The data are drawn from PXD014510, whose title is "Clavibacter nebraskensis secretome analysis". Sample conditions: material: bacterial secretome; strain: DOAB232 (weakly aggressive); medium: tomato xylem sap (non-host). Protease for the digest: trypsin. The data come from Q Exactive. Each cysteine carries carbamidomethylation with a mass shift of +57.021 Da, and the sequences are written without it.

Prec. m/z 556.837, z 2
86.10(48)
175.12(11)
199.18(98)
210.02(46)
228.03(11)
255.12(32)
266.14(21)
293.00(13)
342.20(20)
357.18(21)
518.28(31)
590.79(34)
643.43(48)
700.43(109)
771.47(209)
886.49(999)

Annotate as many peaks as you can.
175.12 y(1) +R | 643.43 y(5) | 700.43 y(6) +G | 771.47 y(7) +A | 886.49 y(8) +D | 342.20 b(3) +LID | 199.18 a(2) | 357.18 internal IDAG | 86.10 immonium L/I

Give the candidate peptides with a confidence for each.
{"LIDAGLILER": "high, 99%"}

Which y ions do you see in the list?
y1, y5, y6, y7 and y8.

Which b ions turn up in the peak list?
b3.